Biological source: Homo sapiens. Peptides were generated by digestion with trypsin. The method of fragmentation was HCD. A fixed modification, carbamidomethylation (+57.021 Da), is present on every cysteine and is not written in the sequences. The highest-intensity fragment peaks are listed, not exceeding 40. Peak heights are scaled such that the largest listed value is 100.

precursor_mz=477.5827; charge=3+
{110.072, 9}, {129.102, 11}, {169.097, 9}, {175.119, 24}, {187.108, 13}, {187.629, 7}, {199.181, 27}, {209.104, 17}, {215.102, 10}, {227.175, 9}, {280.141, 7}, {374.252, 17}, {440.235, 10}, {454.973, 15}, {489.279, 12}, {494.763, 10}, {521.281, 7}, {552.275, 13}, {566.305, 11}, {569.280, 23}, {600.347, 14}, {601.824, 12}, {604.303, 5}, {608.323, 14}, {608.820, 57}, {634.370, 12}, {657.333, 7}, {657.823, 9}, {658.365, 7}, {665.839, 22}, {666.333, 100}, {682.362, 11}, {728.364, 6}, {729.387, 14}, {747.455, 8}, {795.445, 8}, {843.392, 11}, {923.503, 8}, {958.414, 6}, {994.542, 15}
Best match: VDLDRLN[Deamidated]DDAKR
Confidence: 99%
Mods: deamidation on N7 | Molecular formula: C58H99N19O23 | Matched intensity: 47% | Bond coverage: 8 of 11 | Source protein: Platelet-derived growth factor D (PDGFD, Q9GZP0) | Measured neutral mass: 1429.726 Da | Order not fixed by the main ion series: R5-N7, A10-K11
Ion assignments: 666.333: y11++, 608.820: y10++, 175.119: y1, 374.252: y3, 552.275: y9++, 187.108: a2, 489.279: y4, 215.102: b2, 494.763: y8++, 657.823: y11-NH3++, 187.629: y3++, 657.333: y11-H2O++, 604.303: y5